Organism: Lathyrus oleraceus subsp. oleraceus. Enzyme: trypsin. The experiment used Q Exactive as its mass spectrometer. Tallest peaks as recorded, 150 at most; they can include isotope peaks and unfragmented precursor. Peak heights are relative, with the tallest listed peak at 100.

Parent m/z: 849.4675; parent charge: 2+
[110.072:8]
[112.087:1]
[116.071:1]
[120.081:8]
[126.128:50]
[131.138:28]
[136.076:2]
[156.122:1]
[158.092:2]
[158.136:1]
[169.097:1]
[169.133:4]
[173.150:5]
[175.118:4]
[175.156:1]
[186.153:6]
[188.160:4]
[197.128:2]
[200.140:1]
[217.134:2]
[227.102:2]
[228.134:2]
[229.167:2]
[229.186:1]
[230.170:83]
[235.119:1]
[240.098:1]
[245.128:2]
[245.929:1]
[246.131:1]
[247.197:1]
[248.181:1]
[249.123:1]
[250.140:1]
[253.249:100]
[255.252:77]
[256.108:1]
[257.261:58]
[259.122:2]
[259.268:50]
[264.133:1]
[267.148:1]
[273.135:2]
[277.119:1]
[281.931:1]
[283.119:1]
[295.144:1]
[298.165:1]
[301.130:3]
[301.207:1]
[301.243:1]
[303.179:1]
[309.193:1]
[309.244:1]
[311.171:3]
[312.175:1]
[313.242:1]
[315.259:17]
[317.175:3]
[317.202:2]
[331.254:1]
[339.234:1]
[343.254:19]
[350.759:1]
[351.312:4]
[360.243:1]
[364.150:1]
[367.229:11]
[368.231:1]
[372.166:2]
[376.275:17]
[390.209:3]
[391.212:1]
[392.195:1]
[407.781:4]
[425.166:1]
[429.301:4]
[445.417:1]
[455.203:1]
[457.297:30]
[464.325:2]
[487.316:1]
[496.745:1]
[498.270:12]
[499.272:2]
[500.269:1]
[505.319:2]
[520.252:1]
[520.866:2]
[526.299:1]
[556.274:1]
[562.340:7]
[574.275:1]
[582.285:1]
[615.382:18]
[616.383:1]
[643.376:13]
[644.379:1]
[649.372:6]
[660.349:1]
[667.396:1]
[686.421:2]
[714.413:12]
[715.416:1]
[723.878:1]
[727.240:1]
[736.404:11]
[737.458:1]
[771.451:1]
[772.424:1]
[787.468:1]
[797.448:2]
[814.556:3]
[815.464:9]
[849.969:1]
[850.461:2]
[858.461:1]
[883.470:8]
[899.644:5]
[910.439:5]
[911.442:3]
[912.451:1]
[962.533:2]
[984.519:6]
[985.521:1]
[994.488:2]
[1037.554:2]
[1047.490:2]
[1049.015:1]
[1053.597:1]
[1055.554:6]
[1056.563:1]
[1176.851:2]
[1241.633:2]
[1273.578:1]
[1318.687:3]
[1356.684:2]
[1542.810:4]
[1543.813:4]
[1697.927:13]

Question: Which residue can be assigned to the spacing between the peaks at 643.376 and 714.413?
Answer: The gap comes to 71.037. The residue that fits is alanine (A), residue mass 71.037.

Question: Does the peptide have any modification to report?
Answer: Yes, a TMT 6/10/11-plex tag on the N-terminus and a TMT 6/10/11-plex tag on K11.

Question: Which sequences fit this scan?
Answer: {"[+229.1629]-LNWATFSSGEK[+229.1629]": 0.99}

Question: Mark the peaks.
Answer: 120.081 is imm(F); 126.128 is reporter; 131.138 is reporter; 230.170 is tag ion; 315.259 is a1; 343.254 is b1; 372.166 is internal NWA; 376.275 is y1; 429.301 is a2; 457.297 is b2; 505.319 is y2; 562.340 is y3; 615.382 is a3; 616.383 is a3 isotope; 643.376 is b3; 644.379 is b3 isotope; 649.372 is y4; 686.421 is a4; 714.413 is b4; 715.416 is b4 isotope; 736.404 is y5; 787.468 is a5; 797.448 is b5-H2O; 815.464 is b5; 883.470 is y6; 962.533 is b6; 984.519 is y7; 985.521 is y7 isotope; 1037.554 is y8-H2O; 1055.554 is y8; 1056.563 is y8 isotope; 1241.633 is y9; 1697.927 is precursor

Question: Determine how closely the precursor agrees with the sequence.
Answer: Calculated m/z 849.4668 implies an error of +0.8 ppm.

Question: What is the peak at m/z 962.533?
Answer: mz=962.533; ion=b6; description=the first 6 residues (LNWATF), charge 1+

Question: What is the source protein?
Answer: Polyadenylate-binding protein rbp45 (KIW84_040192, A0A9D4X9B6, Pisum sativum), residues 149 to 159.